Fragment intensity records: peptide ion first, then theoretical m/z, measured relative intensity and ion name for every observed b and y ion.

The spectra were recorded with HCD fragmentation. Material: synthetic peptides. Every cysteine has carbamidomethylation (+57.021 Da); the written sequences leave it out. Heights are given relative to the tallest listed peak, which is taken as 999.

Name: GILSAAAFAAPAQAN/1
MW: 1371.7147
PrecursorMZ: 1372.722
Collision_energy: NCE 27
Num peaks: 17
332.156 60 y3
403.194 20 y4
442.266 20 b5
500.246 999 y5
513.303 50 b6
571.283 390 y6
584.340 140 b7
642.321 70 y7
731.409 140 b8
789.389 50 y8
802.446 220 b9
860.426 30 y9
873.483 190 b10
970.536 10 b11
1041.573 20 b12
1169.631 20 b13
1240.668 30 b14

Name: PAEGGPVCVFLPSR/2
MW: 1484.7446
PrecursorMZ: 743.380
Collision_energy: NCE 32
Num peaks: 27
169.097 819 b2
175.119 110 y1
262.151 50 y2
298.140 410 b3
355.161 130 b4
359.204 999 y3
412.183 90 b5
439.731 10 y7++
472.288 310 y4
509.235 50 b6
537.792 120 y9++
566.303 30 y10++
608.304 100 b7
619.356 450 y5
659.335 20 y12++
718.425 270 y6
768.334 50 b8
867.403 50 b9
878.455 579 y7
977.524 110 y8
1014.471 40 b10
1074.576 599 y9
1127.555 40 b11
1131.598 340 y10
1188.619 689 y11
1317.662 519 y12
1388.699 300 y13

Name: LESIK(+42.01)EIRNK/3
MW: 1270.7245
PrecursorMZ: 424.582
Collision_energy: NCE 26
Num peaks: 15
147.113 20 y1
243.134 130 b2
261.156 20 y2
265.674 20 y4++
330.166 10 b3
415.248 230 y6++
417.257 60 y3
471.790 120 y7++
506.295 40 b8++
515.306 999 y8++
530.341 70 y4
579.828 569 y9++
659.383 150 y5
829.489 210 y6
942.573 10 y7

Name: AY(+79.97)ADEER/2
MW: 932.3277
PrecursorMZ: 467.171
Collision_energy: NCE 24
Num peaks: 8
175.119 120 y1
304.162 220 y2
315.074 649 b2
386.111 90 b3
433.204 240 y3
548.231 250 y4
619.268 999 y5
862.298 360 y6

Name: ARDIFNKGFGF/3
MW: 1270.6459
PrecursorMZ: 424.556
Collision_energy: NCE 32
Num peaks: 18
166.086 649 y1
172.090 20 b3++
223.108 250 y2
228.146 80 b2
343.172 999 b3
370.176 20 y3
423.235 30 b7++
451.746 140 b8++
456.257 849 b4
522.761 20 y9++
525.280 40 b9++
555.293 200 y5
603.325 250 b5
669.336 220 y6
717.368 240 b6
816.404 30 y7
845.463 20 b7
902.484 40 b8

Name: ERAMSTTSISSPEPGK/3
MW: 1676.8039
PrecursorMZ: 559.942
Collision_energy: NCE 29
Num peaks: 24
147.113 50 y1
204.134 30 y2
264.145 70 y5++
301.187 579 y3
307.661 30 y6++
407.719 30 y8++
430.230 10 y4
432.698 10 b8++
488.229 30 b4
527.282 370 y5
532.756 80 b10++
575.261 80 b5
614.314 280 y6
676.308 150 b6
701.346 999 y7
766.357 10 b15++
777.356 170 b7
814.430 170 y8
864.388 460 b8
901.463 160 y9
977.472 90 b9
1002.510 30 y10
1064.504 20 b10
1151.536 30 b11

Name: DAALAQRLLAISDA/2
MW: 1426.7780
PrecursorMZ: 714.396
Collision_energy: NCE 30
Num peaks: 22
187.071 310 b2
205.082 250 y2
258.108 519 b3
292.114 549 y3
363.698 150 b7++
371.193 200 b4
405.198 110 y4
420.240 160 b8++
442.230 50 b5
476.235 120 y5
476.782 190 b9++
512.301 220 b10++
726.389 150 b7
839.473 230 b8
858.504 80 y8
952.557 699 b9
986.563 150 y9
1023.595 999 b10
1057.600 210 y10
1136.679 649 b11
1170.684 70 y11
1223.711 80 b12